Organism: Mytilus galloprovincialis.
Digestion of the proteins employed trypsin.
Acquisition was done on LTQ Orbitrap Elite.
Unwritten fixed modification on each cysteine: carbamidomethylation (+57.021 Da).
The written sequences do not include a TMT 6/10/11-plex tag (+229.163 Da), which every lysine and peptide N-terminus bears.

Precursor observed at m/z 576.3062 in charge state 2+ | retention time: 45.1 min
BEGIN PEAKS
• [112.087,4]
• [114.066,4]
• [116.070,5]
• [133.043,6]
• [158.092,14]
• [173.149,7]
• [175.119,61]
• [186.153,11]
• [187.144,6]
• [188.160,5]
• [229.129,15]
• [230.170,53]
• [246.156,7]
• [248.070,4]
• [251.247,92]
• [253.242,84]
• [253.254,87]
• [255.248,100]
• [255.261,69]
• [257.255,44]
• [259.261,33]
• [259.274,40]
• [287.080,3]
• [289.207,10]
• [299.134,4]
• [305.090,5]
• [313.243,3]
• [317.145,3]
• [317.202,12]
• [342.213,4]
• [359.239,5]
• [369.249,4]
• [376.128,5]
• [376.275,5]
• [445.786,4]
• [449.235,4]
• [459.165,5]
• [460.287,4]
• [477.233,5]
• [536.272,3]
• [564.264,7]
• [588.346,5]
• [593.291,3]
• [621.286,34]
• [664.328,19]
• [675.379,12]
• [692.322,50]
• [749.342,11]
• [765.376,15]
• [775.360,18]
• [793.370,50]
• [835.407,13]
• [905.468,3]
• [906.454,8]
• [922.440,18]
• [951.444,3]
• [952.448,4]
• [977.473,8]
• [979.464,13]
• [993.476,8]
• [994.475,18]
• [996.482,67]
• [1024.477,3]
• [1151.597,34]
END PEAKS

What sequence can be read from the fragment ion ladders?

For the precursor at m/z 576.3062 in charge state 2+, the neutral mass is 1150.598 Da.

Beginning at water plus a proton (19.018), read the y ions from the C-terminus:
y1 175.119: +156.101 = R
y2 246.156: +71.037 = A
y3 359.239: +113.083 = L/I
y4 460.287: +101.048 = T
y? 588.346: +128.059 = possibly Q, or A + G
y? 675.379: +87.033 = S
y? 835.407: +160.028 = C(+57.02)
MH+ minus the last y ion: 316.20 = S with the terminal +229.16

b ions in order from the N-terminus, measured from a proton (1.007):
b1 317.202: +316.195 = S with the terminal +229.16
b2 477.233: +160.031 = C(+57.02)
b3 564.264: +87.031 = S
b4 621.286: +57.022 = G
b5 692.322: +71.036 = A
b6 793.370: +101.048 = T
b7 906.454: +113.084 = L/I
Spacing between the final b ion and MH+ minus water: 227.14 = possibly A + R, or L/I + N, or Q + V

Matched peptide: SCSGATIAR. Calculated mass: 1150.597 Da. The mass differences alone cannot distinguish L from I.

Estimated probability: 0.99
What each peak is: imm(R-NH3) (112.087) | imm(C(cam)) (133.043) | y1-NH3 (158.092) | y1 (175.119) | y2-NH3 (229.129) | whole tag (230.170) | y2 (246.156) | internal CSG-H2O (287.080) | a1 (289.207) | internal CSG (305.090) | internal SGAT (317.145) | b1 (317.202) | y3-NH3 (342.213) | y3 (359.239) | internal CSGA (376.128) | a2 (449.235) | y4 (460.287) | b2 (477.233) | a3 (536.272) | b3 (564.264) | y6 (588.346) | a4 (593.291) | b4 (621.286) | a5 (664.328) | y7 (675.379) | b5 (692.322) | a6 (765.376) | b6-H2O (775.360) | b6 (793.370) | y8 (835.407) | b7 (906.454) | parent (1151.597)